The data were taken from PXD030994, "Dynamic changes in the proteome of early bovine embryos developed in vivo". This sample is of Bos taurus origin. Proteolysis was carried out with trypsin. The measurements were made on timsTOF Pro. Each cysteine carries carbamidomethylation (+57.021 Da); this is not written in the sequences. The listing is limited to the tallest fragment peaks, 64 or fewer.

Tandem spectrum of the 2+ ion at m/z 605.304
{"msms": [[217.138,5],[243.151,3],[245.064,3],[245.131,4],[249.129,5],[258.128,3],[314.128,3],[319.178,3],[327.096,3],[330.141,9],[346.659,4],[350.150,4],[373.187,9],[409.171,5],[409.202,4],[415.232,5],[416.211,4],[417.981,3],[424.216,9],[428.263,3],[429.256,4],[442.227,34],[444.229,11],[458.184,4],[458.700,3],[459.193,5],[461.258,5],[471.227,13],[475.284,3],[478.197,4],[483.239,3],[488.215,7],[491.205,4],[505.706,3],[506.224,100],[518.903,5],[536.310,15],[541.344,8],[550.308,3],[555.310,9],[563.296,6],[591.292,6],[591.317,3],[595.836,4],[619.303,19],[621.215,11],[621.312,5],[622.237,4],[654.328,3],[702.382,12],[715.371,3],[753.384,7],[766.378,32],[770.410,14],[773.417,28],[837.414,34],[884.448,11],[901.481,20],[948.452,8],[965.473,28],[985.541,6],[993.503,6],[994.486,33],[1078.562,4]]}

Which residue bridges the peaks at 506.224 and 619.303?
The residue mass of leucine or isoleucine (L/I) is 113.084, which matches the gap of 113.079.

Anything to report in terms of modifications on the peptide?
Yes, it bears oxidation on M9.

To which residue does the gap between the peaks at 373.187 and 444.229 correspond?
The spacing of 71.042 matches alanine (A), whose residue mass is 71.037.

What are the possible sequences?
MLQAFLPDM(+15.99)K
Confidence in the match: 99%
Other contenders: none found

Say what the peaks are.
- 506.224: y4
- 837.414: y7
- 442.227: y4-64
- 766.378: y6
- 773.417: y7-64
- 965.473: y8
- 619.303: y5
- 702.382: y6-64
- 444.229: b4
- 373.187: b3
- 555.310: y5-64
- 948.452: y8-17
- 488.215: y4-18
- 591.292: b5
- 563.296: a5
- 409.171: y3
- 217.138: a2
- 1078.562: y9
- 245.131: b2
- 483.239: y8^2+

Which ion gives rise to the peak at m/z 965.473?
The m/z 965.473 peak is y8, meaning the last 8 residues (QAFLPDMK), charge 1+.